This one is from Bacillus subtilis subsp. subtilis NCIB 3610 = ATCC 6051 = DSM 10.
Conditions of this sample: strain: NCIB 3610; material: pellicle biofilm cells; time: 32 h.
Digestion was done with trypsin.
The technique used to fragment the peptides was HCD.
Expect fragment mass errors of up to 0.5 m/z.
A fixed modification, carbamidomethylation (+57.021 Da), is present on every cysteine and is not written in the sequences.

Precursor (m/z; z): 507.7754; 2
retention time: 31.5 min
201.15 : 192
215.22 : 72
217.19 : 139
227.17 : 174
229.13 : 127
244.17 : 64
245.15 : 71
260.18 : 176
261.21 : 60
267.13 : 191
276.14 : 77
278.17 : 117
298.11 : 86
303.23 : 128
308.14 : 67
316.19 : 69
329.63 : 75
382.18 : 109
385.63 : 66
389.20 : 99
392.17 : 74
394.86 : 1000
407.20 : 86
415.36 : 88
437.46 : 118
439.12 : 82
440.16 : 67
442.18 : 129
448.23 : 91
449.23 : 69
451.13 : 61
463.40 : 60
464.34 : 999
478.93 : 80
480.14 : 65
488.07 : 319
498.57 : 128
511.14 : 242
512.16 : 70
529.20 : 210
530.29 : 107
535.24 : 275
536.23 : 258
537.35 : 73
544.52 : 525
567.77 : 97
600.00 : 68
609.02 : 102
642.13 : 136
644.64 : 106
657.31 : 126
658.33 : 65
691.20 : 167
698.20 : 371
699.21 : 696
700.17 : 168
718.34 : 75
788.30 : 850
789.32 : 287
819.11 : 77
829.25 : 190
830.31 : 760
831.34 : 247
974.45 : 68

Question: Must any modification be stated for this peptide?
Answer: No, there is none to report.

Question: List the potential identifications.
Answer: LIPFHEMK (prob. 99%)

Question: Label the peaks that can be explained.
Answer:
  278.17 y2
  407.20 y3
  544.52 y4
  691.20 y5
  788.30 y6
  394.86 y6^2
  451.13 y7^2
  227.17 b2
  260.18 y2-H2O
  389.20 y3-H2O
  498.57 precursor-H2O^2
  789.32 y6 isotope